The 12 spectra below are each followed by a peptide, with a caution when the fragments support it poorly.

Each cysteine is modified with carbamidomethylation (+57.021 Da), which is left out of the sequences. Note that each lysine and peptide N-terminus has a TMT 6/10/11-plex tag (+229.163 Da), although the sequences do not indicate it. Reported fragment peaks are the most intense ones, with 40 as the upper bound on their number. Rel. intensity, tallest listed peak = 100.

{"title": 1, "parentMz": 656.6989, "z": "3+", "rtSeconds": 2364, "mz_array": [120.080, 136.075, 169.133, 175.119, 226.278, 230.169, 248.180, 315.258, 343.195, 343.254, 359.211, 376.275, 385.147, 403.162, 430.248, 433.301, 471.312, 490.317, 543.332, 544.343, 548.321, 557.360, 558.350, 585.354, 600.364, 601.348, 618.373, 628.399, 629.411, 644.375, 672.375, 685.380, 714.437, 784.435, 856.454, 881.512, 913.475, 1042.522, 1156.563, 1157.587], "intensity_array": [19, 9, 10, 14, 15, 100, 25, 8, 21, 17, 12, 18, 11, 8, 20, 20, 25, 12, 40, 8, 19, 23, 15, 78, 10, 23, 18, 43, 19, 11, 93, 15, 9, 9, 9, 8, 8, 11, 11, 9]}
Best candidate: unknown
Neutral mass: 1967.075 Da

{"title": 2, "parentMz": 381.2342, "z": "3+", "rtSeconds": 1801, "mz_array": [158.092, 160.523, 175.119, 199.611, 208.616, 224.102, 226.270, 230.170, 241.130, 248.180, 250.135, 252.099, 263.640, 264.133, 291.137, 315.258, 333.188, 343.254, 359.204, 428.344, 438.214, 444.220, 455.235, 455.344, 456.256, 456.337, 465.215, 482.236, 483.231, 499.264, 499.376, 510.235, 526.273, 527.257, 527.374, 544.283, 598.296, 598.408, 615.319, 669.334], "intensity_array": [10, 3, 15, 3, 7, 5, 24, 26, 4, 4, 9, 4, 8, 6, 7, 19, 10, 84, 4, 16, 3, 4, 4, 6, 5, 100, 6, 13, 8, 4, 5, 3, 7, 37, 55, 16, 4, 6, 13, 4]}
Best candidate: LIAAQT[Dehydrated]GTR
Probability: 80%
Competing matches: LIAAQTGT[Dehydrated]R (prob. 10%)
Too few site-determining ions to place the modification firmly.
Protein match: Ubiquitin-like protein 5 (UBL5, Q9BZL1); Position in protein: 30-38; Protein's organism: Homo sapiens; Neutral mass: 1140.681 Da
Annotated peaks, taking the likeliest candidate: y1-NH3 158.092 | y1 175.119 | y4-H2O++ 199.611 | y4++ 208.616 | whole tag 230.170 | y5-H2O++ 263.640 | y5-NH3++ 264.133 | a1 315.258 | y3 333.188 | b1 343.254 | a2 428.344 | b2 456.337 | a3 499.376 | y5-H2O 526.273 | y5-NH3 527.257 | b3 527.374 | y5 544.283 | y6-NH3 598.296 | b4 598.408 | y6 615.319 | y7-NH3 669.334

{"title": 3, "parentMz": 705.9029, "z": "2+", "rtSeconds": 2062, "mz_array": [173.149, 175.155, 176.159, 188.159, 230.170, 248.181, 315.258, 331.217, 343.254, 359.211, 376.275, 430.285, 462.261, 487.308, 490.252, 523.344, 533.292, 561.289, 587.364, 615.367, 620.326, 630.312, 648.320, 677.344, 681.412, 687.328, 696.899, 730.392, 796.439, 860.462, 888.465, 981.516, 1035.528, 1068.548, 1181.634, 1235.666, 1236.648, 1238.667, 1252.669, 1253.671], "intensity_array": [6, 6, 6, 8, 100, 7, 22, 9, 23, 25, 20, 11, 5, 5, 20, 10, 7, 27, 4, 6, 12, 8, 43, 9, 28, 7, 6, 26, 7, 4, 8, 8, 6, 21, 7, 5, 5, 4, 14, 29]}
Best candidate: ISGQN[Deamidated]GTFK
Probability: 99%
PTMs: deamidation on N5; Protein match: Serine/threonine-protein kinase VRK2 (VRK2, Q86Y07); Position in protein: 131-139; Protein's organism: Homo sapiens; Neutral mass: 1409.791 Da
Annotated peaks: whole tag 230.170 | a1 315.258 | b1 343.254 | y1 376.275 | b2 430.285 | b3 487.308 | y2 523.344 | b4 615.367 | y4 681.412 | p-H2O++ 696.899 | b5 730.392 | y5 796.439 | a7 860.462 | b7 888.465 | y7 981.516 | b8 1035.528 | y8 1068.548

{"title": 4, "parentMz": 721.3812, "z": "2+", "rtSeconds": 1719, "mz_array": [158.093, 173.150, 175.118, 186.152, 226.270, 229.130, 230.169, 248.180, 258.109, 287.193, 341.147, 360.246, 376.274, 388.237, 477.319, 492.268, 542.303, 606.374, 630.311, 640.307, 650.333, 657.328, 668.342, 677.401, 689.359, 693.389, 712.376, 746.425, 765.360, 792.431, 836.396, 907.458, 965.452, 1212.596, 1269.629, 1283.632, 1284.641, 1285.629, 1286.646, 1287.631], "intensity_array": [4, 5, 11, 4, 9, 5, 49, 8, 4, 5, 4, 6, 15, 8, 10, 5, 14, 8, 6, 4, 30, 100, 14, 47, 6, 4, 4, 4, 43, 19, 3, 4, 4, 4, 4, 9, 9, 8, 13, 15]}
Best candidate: GTFDN[Deamidated]AETK
Probability: 99%
PTMs: deamidation on N5; Protein match: Cytoplasmic dynein 1 heavy chain 1 (DYNC1H1, Q14204); Position in protein: 1091-1099; Protein's organism: Homo sapiens; Neutral mass: 1440.748 Da
Annotated peaks: whole tag 230.169 | b1 287.193 | a2 360.246 | y1 376.274 | b2 388.237 | y2 477.319 | y3 606.374 | b4 650.333 | y4 677.401 | p-H2O++ 712.376 | b5 765.360 | y5 792.431 | b6 836.396 | y6 907.458 | b7 965.452

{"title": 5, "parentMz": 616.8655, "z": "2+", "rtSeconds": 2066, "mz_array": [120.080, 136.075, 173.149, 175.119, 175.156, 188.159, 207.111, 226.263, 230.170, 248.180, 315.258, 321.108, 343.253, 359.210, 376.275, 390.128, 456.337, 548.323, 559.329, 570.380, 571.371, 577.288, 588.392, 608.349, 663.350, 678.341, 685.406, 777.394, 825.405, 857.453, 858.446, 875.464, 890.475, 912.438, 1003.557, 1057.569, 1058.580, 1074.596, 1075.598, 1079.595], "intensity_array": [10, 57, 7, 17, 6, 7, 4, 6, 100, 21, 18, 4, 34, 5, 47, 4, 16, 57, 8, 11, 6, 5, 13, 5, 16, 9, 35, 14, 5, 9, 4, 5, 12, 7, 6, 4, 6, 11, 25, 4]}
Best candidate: LLNN[Deamidated]GDK
Probability: 99%
PTMs: deamidation on N4; Protein match: NADH dehydrogenase [ubiquinone] iron-sulfur protein 8, mitochondrial (NDUFS8, O00217); Position in protein: 188-194; Protein's organism: Homo sapiens; Neutral mass: 1231.716 Da
Annotated peaks: whole tag 230.170 | a1 315.258 | b1 343.253 | y1 376.275 | b2 456.337 | y3 548.323 | b3 570.380 | p-NH3++ 608.349 | y4 663.350 | b4 685.406 | y5 777.394 | b6 857.453 | y6 890.475

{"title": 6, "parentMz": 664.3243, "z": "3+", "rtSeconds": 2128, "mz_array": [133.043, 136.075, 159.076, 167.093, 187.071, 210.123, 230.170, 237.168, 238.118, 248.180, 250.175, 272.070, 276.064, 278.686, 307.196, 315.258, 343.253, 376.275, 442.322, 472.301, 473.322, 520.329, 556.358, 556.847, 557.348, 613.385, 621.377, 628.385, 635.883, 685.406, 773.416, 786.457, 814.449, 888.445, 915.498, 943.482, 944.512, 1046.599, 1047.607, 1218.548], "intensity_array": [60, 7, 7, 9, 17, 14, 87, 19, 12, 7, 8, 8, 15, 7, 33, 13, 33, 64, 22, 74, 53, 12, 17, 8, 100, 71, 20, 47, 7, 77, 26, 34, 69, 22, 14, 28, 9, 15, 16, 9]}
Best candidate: LVDAGEECDCGT[Dehydrated]PK
Probability: 90%
PTMs: dehydration on T12; Protein match: Disintegrin and metalloproteinase domain-containing protein 9 (ADAM9, Q13443); Position in protein: 421-434; Protein's organism: Homo sapiens; Neutral mass: 1989.951 Da
Annotated peaks: Imm-C(cam) 133.043 | internal-DA-CO 159.076 | internal-DA 187.071 | whole tag 230.170 | y2++ 237.168 | internal-GT[Dehydrated]P 238.118 | internal-CD 276.064 | y3++ 278.686 | y4++ 307.196 | a1 315.258 | b1 343.253 | y1 376.275 | b2 442.322 | y2 473.322 | b3 557.348 | y4 613.385 | b4 628.385 | b5 685.406 | y5 773.416 | a6 786.457 | b6 814.449 | y6 888.445 | b9 1218.548

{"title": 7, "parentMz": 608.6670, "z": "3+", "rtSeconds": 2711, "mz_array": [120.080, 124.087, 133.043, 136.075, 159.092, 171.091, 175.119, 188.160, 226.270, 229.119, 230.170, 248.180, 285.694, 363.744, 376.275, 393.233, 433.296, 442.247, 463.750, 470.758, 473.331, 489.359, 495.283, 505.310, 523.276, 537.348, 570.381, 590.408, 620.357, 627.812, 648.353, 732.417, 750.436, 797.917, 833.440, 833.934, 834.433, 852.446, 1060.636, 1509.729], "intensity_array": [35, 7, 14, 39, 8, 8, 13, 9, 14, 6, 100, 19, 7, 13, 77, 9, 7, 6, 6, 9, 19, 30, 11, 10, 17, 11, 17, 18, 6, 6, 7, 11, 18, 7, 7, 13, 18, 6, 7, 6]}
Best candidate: PSSFFGMDRPPK
Probability: 99%
PTMs: only the fixed ones; Protein match: GDP-fucose protein O-fucosyltransferase 1 (POFUT1, Q9H488); Position in protein: 372-383; Protein's organism: Homo sapiens; Neutral mass: 1822.979 Da
Annotated peaks: Imm-F 120.080 | whole tag 230.170 | y3++ 285.694 | y4++ 363.744 | y1 376.275 | y2 473.331 | y3 570.381 | a4 620.357 | b9++ 627.812 | b4 648.353 | b6-H2O 834.433 | b6 852.446

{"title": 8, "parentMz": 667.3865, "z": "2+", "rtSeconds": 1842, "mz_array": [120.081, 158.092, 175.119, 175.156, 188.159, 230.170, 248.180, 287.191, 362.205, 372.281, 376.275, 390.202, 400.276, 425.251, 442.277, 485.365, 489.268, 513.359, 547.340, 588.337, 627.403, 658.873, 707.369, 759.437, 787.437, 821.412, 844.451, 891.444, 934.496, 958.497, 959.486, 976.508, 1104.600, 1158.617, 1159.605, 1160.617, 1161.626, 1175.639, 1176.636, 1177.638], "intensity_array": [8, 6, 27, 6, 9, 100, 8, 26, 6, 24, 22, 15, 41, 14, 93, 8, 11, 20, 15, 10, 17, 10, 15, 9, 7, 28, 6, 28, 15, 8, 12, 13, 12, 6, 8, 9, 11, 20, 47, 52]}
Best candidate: GLINCGNK
Probability: 99%
PTMs: only the fixed ones; Protein match: Fascin (FSCN1, Q16658); Position in protein: 15-22; Protein's organism: Homo sapiens; Neutral mass: 1332.758 Da
Annotated peaks: whole tag 230.170 | b1 287.191 | a2 372.281 | y1 376.275 | b2 400.276 | a3 485.365 | b3 513.359 | y3 547.340 | b4 627.403 | p-NH3++ 658.873 | y4 707.369 | a5 759.437 | b5 787.437 | y5 821.412 | b6 844.451 | y6 934.496 | b7 958.497

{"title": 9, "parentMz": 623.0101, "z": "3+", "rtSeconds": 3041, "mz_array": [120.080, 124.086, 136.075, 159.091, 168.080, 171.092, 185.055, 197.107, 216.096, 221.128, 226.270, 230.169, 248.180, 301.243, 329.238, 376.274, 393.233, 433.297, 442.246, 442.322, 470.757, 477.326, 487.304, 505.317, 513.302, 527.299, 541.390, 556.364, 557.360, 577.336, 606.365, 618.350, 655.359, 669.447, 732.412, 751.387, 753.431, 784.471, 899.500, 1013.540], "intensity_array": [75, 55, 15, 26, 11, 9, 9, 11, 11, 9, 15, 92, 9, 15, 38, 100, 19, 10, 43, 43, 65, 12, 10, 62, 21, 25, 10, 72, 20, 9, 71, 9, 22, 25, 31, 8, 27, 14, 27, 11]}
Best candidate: VINLN[Deamidated]DNTFTEK
Probability: 99%
PTMs: deamidation on N5; Protein match: Ran GTPase-activating protein 1 (RANGAP1, P46060); Position in protein: 240-251; Protein's organism: Homo sapiens; Neutral mass: 1866.008 Da
Annotated peaks: Imm-F 120.080 | internal-NT 216.096 | whole tag 230.169 | a1 301.243 | b1 329.238 | y1 376.274 | b2 442.322 | y2-H2O 487.304 | y2 505.317 | b3 556.364 | y3 606.365 | b4 669.447 | y4 753.431 | b5 784.471 | b6 899.500 | b7 1013.540

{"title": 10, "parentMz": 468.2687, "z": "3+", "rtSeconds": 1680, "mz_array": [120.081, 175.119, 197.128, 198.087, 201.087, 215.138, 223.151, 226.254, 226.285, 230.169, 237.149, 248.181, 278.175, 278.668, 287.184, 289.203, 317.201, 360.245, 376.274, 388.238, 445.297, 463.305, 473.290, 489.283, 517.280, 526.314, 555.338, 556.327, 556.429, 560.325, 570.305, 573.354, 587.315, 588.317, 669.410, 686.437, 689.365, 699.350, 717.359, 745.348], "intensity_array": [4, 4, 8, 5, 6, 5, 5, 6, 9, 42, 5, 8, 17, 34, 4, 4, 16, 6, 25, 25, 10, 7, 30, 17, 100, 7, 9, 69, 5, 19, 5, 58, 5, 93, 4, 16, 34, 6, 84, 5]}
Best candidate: SAEAELQS[Dehydrated]K
Probability: 85%
PTMs: dehydration on S8; Protein match: Plectin (PLEC, Q15149); Position in protein: 1710-1718; Protein's organism: Homo sapiens; Neutral mass: 1401.784 Da
Annotated peaks: internal-QS[Dehydrated] 198.087 | internal-AE 201.087 | y2++ 223.151 | whole tag 230.169 | y3-H2O++ 278.175 | y3-NH3++ 278.668 | y3++ 287.184 | a1 289.203 | b1 317.201 | a2 360.245 | y1 376.274 | b2 388.238 | y2 445.297 | a3 489.283 | b3 517.280 | y3-H2O 555.338 | y3-NH3 556.327 | a4 560.325 | b4-H2O 570.305 | y3 573.354 | b4 588.317 | y4-NH3 669.410 | y4 686.437 | a5 689.365 | b5-H2O 699.350 | b5 717.359

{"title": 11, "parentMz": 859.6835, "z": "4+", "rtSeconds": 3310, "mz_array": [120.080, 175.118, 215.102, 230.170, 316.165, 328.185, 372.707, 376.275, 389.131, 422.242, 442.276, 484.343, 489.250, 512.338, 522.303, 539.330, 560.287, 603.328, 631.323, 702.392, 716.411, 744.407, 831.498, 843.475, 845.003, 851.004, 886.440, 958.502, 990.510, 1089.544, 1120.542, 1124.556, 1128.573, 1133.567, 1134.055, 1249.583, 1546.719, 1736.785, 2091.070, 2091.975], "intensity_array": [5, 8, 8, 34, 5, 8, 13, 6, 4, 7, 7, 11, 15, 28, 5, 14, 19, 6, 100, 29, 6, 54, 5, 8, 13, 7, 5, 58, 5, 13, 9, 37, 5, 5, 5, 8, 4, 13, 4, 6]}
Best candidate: SGDAAIVDMVPGKPMCVESFS[Dehydrated]DYPPLGR
Probability: 55%
Competing matches: SGDAAIVDMVPGKPMCVESFSD[Dehydrated]YPPLGR (prob. 25%); SGDAAIVDMVPGKPMCVES[Dehydrated]FSDYPPLGR (prob. 10%)
Too few site-determining ions to place the modification firmly.
Neutral mass: 3434.705 Da
Annotated peaks, taking the likeliest candidate: Imm-F 120.080 | y1 175.118 | internal-VD 215.102 | whole tag 230.170 | internal-IVD 328.185 | internal-PMC 389.131 | y4 442.276 | b3 489.250 | internal-PGK 512.338 | y5-NH3 522.303 | y5 539.330 | b4 560.287 | a5 603.328 | b5 631.323 | y6 702.392 | a6 716.411 | b6 744.407 | b7 843.475 | y8 886.440 | b8 958.502 | b9 1089.544 | y10 1120.542 | y18++ 1124.556 | y11 1249.583 | y15 1736.785

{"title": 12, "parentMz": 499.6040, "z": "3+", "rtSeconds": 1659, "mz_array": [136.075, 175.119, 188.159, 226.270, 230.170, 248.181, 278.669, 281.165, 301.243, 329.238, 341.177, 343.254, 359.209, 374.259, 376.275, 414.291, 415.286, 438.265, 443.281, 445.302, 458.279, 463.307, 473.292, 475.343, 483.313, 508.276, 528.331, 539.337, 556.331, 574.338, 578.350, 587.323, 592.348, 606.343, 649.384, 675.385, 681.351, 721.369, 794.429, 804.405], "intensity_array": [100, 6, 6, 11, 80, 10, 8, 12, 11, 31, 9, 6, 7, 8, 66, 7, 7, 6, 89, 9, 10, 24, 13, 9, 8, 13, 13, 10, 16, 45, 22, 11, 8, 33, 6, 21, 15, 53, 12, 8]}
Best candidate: VNYDTT[Dehydrated]ESK
Probability: 45%
Competing matches: VNYDTTE[Dehydrated]SK (prob. 35%); VNYDT[Dehydrated]TESK (prob. 5%)
Too few site-determining ions to place the modification firmly.
Protein match: U1 small nuclear ribonucleoprotein 70 kDa (SNRNP70, P08621); Position in protein: 110-118; Protein's organism: Homo sapiens; Neutral mass: 1495.790 Da
Annotated peaks, taking the likeliest candidate: Imm-Y 136.075 | whole tag 230.170 | a1 301.243 | b1 329.238 | y1 376.275 | a2 415.286 | b2 443.281 | y2 463.307 | y3-H2O 574.338 | a3 578.350 | y3 592.348 | b3 606.343 | y4 675.385 | b4 721.369 | b5-H2O 804.405

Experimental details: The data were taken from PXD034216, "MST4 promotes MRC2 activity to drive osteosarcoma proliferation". Origin (species): Homo sapiens. Proteolysis: trypsin. The mass spectrometer used was Orbitrap Fusion, with HCD as the fragmentation method.